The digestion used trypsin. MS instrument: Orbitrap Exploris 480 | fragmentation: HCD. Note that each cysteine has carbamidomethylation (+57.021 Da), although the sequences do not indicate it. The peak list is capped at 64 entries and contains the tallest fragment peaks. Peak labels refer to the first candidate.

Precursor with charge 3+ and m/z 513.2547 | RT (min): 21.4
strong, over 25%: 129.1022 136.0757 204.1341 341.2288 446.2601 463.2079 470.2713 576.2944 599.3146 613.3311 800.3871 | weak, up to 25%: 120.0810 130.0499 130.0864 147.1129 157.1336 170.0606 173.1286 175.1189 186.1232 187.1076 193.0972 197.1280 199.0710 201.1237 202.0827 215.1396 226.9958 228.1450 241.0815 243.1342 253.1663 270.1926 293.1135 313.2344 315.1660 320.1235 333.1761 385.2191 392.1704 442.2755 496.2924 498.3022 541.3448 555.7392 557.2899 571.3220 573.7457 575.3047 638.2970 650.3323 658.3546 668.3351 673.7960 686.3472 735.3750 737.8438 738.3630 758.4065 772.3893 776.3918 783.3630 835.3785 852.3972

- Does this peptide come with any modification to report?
  No.

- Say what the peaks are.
  y1 (147.11); y2 (204.13); y3 (333.18); y4 (446.26); y5 (575.30); y6 (738.36); b2 (228.15); b3 (341.23); b4 (470.27); b5 (599.31); b6 (686.35); b7 (800.39); y1-H2O (129.10); y1-NH3 (130.09); y2-H2O (186.12); y2-NH3 (187.11); y3-H2O (315.17); y5-H2O (557.29); y7-NH3 (835.38); b6-H2O (668.34); b7-NH3 (783.36); a3 (313.23); a4 (442.28); a5 (571.32); a6 (658.35); a7 (772.39); int. SN (202.08); int. LE-CO (215.14); int. LE (243.13); int. YE (293.11); imm Y (136.08)

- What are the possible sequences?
  RALEESNYELEGK
Posterior probability: 99%

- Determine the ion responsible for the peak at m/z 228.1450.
  For m/z 228.1450, the assignment is b2: the first 2 residues (RA), charge 1+.

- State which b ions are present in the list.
  b2, b3, b4, b5, b6 and b7.

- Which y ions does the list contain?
  y1, y2, y3, y4, y5 and y6.

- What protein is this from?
  Keratin, type I cytoskeletal 10 (KRT10, P13645), residues 165 to 177.